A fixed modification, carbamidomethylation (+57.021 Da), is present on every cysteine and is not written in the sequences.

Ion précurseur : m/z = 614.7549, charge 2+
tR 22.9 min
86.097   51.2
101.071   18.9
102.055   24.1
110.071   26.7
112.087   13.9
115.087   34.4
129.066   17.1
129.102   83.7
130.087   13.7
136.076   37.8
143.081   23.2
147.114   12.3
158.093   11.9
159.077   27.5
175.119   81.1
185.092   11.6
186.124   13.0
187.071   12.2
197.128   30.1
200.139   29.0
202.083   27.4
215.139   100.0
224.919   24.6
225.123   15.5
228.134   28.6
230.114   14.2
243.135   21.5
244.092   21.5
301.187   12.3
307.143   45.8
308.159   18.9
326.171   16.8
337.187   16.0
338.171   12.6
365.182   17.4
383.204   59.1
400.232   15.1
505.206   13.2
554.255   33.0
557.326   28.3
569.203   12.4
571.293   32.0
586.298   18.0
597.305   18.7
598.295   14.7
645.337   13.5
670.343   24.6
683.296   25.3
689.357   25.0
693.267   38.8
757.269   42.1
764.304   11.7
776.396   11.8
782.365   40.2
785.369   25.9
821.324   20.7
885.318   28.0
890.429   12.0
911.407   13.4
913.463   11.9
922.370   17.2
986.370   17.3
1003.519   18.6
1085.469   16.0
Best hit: ELTGAGMM(+15.99)DCK [90%] or ELTGAGM(+15.99)MDCK [5%]
PTMs: oxidation on M8
Elemental formula: C47H81N13O19S3
Monoisotopic mass: 1227.4934 Da
Share of listed intensity explained: 37%
Cleavages seen: 6 of 10
Source protein: Elongation factor Ts (tsf, A0ABY6ICE8)
Measured neutral mass: 1227.495 Da
Residues whose order the peaks leave open: E1-L2, G4-A5, G6-M7, M8-D9
Ions assigned (top candidate): y1 +K (147.114) | y2 +C (307.143) | y4 +M(+15.99)D (569.203) | y6 +GM (757.269) | y8 +GA (885.318) | y9 +T (986.370) | b2 +EL (243.135) | b9 (922.370) | y1-H2O (129.102) | y1-NH3 (130.087) | y4-CH4SO (505.206) | y6-CH4SO (693.267) | y7-CH4SO (764.304) | y8-CH4SO (821.324) | b2-H2O (225.123) | b3-H2O (326.171) | a1 (102.055) | a2 (215.139) | TGA internal (230.114) | immonium L/I (86.097)

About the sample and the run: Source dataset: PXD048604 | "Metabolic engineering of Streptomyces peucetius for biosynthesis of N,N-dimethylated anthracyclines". Source species: Streptomyces peucetius subsp. caesius. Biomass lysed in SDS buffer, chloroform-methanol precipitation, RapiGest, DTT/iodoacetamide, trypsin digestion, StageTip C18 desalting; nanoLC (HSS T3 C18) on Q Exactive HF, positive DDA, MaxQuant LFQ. The protease here was trypsin. Instrument: Q Exactive HF, HCD.